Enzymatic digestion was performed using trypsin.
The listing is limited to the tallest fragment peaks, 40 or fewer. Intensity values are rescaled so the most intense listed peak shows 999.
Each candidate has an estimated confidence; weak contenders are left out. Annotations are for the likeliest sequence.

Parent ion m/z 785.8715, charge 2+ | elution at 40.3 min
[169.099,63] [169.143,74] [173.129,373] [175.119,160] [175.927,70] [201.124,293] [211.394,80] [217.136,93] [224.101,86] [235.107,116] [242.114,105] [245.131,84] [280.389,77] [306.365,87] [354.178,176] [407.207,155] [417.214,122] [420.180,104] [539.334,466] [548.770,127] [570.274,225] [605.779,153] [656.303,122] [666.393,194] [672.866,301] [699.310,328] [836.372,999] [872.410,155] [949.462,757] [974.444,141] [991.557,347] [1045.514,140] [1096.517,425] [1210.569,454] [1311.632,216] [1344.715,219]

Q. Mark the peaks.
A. 175.119: y1 +R, 407.207: y3 +MT, 570.274: y4 +Y, 699.310: y5 +E, 836.372: y6 +H, 949.462: y7 +L, 1096.517: y8 +F, 548.770: y8(2+), 1210.569: y9 +N, 605.779: y9(2+), 1311.632: y10 +T, 656.303: y10(2+), 872.410: b8, 242.114: b3-H2O

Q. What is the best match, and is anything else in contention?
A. ASTTNFLHEYMTR (prob. 99%)